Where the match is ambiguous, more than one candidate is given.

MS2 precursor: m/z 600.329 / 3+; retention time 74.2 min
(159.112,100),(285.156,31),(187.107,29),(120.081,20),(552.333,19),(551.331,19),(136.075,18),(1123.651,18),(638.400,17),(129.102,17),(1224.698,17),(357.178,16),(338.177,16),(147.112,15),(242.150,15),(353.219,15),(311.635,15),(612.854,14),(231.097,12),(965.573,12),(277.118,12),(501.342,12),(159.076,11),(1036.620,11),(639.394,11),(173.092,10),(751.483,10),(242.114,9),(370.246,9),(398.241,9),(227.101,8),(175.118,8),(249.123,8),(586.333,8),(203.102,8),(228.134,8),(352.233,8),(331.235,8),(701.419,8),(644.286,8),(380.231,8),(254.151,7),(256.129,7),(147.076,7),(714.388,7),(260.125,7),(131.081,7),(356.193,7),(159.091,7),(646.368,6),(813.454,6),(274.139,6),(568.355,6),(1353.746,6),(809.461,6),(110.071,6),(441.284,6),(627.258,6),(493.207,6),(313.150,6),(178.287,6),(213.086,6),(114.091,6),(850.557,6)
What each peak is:
147.112: y1
331.235: y3
501.342: y5
638.400: y6
751.483: y7
850.557: y8
965.573: y9
1036.620: y10
1123.651: y11
1224.698: y12
612.854: y12^2
1353.746: y13
187.107: b2
274.139: b3
129.102: y1-18
256.129: b3-18
159.112: a2
242.114: SAT-18 internal
242.150: GIA internal
260.125: SAT internal
110.071: Imm-H
ID: SVSATETSADVLHGIAIK, probability 0.90
Mods: none
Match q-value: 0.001
Observed mass: 1797.965 Da

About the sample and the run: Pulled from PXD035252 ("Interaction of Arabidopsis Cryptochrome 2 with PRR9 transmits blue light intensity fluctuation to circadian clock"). Biological source: Arabidopsis thaliana. Sample details: genotype: PRR9:PRR9-GFP transgenic; material: seedlings; treatment: blue light 40 µmol m-2 s-1; time: 5 h blue light from ZT0 (ZT5); medium: MS medium with 3% sucrose; extract: GFP-Trap immunoprecipitation of PRR9-GFP, on-bead trypsin digest. Digestion of the proteins employed trypsin. Acquired on Orbitrap Fusion Lumos with HCD.